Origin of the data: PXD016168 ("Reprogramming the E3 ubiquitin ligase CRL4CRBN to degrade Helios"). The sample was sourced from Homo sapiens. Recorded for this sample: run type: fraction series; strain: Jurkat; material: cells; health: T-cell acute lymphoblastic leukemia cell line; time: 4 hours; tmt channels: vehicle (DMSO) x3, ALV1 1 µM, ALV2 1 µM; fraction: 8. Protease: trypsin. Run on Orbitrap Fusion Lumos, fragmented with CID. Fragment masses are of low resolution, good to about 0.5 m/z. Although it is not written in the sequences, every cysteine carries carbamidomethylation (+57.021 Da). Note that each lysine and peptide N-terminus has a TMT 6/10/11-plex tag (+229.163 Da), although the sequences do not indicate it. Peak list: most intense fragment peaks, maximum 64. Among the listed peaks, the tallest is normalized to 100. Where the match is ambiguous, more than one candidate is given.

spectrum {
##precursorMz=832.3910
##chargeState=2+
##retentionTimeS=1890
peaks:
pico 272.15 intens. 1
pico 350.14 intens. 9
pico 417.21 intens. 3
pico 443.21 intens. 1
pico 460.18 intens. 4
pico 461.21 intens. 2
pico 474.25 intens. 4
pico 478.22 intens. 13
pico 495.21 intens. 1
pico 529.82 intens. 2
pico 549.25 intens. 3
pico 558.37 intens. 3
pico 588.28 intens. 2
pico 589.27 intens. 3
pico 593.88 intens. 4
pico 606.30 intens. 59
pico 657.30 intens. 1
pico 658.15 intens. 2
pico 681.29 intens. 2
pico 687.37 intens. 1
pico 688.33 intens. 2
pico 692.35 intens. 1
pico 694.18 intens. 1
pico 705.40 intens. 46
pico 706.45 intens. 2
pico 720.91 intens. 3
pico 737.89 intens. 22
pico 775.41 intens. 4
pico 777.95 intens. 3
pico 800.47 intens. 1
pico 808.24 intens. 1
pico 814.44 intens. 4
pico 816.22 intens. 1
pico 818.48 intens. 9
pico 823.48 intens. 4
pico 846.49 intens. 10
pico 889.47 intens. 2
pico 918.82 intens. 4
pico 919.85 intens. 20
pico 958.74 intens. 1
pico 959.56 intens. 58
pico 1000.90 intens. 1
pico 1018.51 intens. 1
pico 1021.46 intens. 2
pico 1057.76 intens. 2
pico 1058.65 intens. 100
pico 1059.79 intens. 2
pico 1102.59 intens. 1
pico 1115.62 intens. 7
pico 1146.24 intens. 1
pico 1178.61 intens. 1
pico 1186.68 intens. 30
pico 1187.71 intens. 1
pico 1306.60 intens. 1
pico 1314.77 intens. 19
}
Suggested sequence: QQCEAIVGAQCGN
Confidence: 0.99
Theoretical neutral mass: 1662.7657 Da
Backbone bonds with an ion: 7 of 12
Source protein: tRNA (cytosine(72)-C(5))-methyltransferase NSUN6 (NSUN6, Q8TEA1)
Protein positions: 110-122
Ion assignments:
  350.14 y3
  460.18 y4-H2O
  478.22 y4
  549.25 y5
  588.28 y6-H2O
  589.27 y6-NH3
  606.30 y6
  688.33 y7-NH3
  705.40 y7
  706.45 y7 isotope
  775.41 b4
  818.48 y8
  823.48 parent-H2O++
  846.49 b5
  889.47 y9
  959.56 b6
  1058.65 b7
  1059.79 b7 isotope
  1115.62 b8
  1186.68 b9
  1187.71 b9 isotope
  1314.77 b10